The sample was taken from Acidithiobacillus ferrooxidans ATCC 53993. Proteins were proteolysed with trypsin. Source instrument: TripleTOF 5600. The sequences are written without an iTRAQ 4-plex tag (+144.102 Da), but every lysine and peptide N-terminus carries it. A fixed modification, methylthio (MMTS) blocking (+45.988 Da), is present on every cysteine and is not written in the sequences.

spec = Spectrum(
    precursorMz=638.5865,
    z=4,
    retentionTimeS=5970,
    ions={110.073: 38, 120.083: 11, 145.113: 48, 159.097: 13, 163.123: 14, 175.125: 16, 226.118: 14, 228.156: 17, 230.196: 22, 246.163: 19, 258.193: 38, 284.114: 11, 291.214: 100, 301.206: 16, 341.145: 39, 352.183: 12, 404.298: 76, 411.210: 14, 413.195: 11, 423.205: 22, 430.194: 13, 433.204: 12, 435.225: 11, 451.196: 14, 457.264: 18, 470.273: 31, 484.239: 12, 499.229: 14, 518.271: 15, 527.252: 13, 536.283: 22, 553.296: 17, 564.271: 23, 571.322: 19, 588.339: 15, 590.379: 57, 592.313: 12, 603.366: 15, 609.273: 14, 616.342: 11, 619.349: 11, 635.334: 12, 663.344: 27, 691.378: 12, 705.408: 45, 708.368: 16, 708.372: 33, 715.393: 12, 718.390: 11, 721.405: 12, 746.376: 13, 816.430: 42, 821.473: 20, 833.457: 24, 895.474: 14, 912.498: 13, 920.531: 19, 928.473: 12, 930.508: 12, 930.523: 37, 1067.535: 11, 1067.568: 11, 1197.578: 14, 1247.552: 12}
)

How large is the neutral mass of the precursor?
2550.317 Da, obtained as 4 × (m/z − 1.00728).

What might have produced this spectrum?
1. IPDTHLVM[Oxidation]HGSSSVPQDWLK | 99%

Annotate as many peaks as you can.
- 110.073: imm. H
- 226.118: int(PQ)
- 230.196: a1
- 258.193: b1
- 291.214: y1
- 341.145: int(PQD)
- 404.298: y2
- 451.196: int(PDTH)
- 470.273: b3
- 571.322: b4
- 590.379: y3
- 663.344: int(PDTHLV)
- 705.408: y4
- 708.372: b5
- 816.430: y5-17
- 821.473: b6
- 833.457: y5
- 912.498: y6-18
- 920.531: b7
- 930.523: y6
- 1067.568: b8

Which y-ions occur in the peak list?
y1, y2, y3, y4, y5 and y6.